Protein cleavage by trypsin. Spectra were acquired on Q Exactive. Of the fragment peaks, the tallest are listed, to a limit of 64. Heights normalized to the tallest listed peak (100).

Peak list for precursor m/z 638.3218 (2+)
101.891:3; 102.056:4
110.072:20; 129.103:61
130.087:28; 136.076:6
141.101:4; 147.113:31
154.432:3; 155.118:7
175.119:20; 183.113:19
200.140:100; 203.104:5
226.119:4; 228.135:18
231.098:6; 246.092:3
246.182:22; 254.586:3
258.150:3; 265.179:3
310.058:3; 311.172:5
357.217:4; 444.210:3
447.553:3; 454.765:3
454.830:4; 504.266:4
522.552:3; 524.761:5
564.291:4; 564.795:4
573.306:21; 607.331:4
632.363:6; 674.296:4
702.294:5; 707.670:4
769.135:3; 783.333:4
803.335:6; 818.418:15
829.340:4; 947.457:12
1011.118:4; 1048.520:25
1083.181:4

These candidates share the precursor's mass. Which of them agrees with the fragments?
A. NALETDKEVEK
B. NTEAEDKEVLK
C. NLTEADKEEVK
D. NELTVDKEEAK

Candidate C.

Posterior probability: 99%
Fragment matches: 102.056 immonium E, 129.103 y1-H2O, 130.087 y1-NH3, 147.113 y1, 200.140 a2, 203.104 internal-TE-CO, 228.135 b2, 231.098 internal-TE, 246.182 y2, 311.172 b3-H2O, 357.217 y3-H2O, 444.210 internal-EADK, 504.266 y4, 524.761 y9^2, 632.363 y5, 818.418 y7, 947.457 y8, 1048.520 y9